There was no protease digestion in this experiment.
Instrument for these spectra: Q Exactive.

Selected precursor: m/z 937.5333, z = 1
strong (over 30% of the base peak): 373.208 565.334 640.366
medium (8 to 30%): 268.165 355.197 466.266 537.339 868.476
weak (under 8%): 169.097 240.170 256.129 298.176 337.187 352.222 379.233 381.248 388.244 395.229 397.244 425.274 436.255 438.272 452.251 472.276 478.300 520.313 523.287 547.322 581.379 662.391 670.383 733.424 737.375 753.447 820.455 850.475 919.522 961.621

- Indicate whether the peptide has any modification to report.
  No, there is none to report.

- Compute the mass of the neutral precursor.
  It is 936.526 Da, since (m/z − 1.00728) × 1 gives that value.

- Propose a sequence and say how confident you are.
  {"SPIPAVPASV": "99%"}

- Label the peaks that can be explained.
  m/z 169.097: PA internal
m/z 256.129: PAS internal
m/z 268.165: PAV internal
m/z 298.176: b3
m/z 355.197: y4-H2O
m/z 373.208: y4
m/z 379.233: PIPA internal
m/z 381.248: IPAV internal
m/z 395.229: b4
m/z 436.255: PAVPA internal
m/z 438.272: a5
m/z 466.266: b5
m/z 472.276: y5
m/z 478.300: PIPAV internal
m/z 523.287: PAVPAS internal
m/z 537.339: a6
m/z 547.322: b6-H2O
m/z 565.334: b6
m/z 640.366: y7
m/z 662.391: b7
m/z 733.424: b8
m/z 753.447: y8
m/z 820.455: b9
m/z 919.522: precursor-H2O